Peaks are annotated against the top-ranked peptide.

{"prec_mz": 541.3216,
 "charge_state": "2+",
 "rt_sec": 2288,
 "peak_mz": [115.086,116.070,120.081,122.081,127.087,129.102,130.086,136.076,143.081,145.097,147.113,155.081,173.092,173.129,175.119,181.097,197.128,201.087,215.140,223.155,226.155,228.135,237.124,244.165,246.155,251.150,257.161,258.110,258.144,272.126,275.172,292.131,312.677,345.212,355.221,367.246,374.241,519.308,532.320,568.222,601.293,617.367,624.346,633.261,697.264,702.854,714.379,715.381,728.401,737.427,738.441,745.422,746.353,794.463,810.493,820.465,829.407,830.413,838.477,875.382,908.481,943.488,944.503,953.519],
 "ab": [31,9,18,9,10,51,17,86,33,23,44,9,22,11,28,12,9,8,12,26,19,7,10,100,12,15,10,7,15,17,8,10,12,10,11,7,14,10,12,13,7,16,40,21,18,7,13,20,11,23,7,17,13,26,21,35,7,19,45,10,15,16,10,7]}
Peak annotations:
147.113,y1
244.165,y2
345.212,y3
367.246,b3
624.346,b5
312.677,b5++
737.427,b6
838.477,b7
129.102,y1-H2O
130.086,y1-NH3
226.155,y2-H2O
820.465,b7-H2O
532.320,precursor-H2O++
Likeliest peptide: PLRQEITPK (confidence 0.99)
Mods: none | Molecular formula: C48H84N14O14 | Share of listed intensity explained: 34% | Bond coverage: 5 of 8 | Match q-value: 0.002 | Organism: Cupriavidus metallidurans | Peptide ends: one end was not made by the enzyme

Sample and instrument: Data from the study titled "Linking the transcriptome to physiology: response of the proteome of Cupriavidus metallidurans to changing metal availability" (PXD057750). Organism(s): Cupriavidus metallidurans CH34. Experimental condition: medium: Tris-buffered mineral salt medium with sodium gluconate. Enzyme used for proteolysis: trypsin. Fragmentation was carried out by HCD, with Orbitrap Exploris 480 as the instrument.